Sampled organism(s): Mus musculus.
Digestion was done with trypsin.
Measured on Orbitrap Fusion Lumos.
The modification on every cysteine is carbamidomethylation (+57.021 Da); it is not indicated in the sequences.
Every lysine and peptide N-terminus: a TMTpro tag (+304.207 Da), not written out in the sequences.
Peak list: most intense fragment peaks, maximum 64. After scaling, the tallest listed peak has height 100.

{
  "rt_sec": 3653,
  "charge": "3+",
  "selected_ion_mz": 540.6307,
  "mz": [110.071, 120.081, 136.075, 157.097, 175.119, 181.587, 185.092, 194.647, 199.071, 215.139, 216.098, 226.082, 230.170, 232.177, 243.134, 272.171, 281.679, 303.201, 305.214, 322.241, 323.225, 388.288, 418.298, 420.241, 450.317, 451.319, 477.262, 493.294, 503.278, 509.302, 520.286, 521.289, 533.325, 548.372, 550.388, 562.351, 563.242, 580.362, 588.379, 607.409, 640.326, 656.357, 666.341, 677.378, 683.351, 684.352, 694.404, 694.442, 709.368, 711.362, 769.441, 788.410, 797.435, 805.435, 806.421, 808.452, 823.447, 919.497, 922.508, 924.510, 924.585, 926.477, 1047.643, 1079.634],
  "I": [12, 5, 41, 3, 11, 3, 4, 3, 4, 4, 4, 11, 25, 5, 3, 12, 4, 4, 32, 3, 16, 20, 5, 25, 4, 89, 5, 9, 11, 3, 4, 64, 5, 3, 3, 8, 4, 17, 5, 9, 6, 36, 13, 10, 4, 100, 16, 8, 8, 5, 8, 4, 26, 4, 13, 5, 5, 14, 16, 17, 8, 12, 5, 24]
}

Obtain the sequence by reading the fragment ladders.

The precursor m/z of 540.6307 at charge 3+ translates to a neutral mass of 1618.870 Da.

y series, read from the C-terminus, starting from water plus a proton (19.018):
y1 451.319: +432.301 = K(+304.21)
y2 580.362: +129.043 = E
y3 694.404: +114.042 = N
y4 823.447: +129.043 = E
What remains between the final y ion and the whole peptide (MH+)? 796.43 = an open gap

The b series is read from the N-terminus and starts from a proton (1.007):
b1 420.241: +419.234 = D with the terminal +304.21
b2 521.289: +101.048 = T
b3 684.352: +163.063 = Y
b4 797.435: +113.083 = L/I
b5 926.477: +129.042 = E
Delta mass, final b ion to full peptide (MH+ minus water): 675.39 = an open gap

Match: DTYLENEK, calculated mass 1618.870 Da. Telling L from I takes more than these masses.

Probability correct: 0.99
Interpreted peaks:
- 684.352: b3
- 451.319: y1
- 521.289: b2
- 136.075: Imm-Y
- 656.357: a3
- 305.214: cleaved tag
- 797.435: b4
- 420.241: b1
- 580.362: y2
- 694.404: y3
- 919.497: y5-NH3
- 666.341: b3-H2O
- 806.421: y4-NH3
- 926.477: b5
- 503.278: b2-H2O
- 677.378: y3-NH3
- 493.294: a2
- 562.351: y2-H2O
- 769.441: a4
- 823.447: y4
- 281.679: y2-H2O^2
- 805.435: y4-H2O
- 215.139: internal LE-CO
- 243.134: internal LE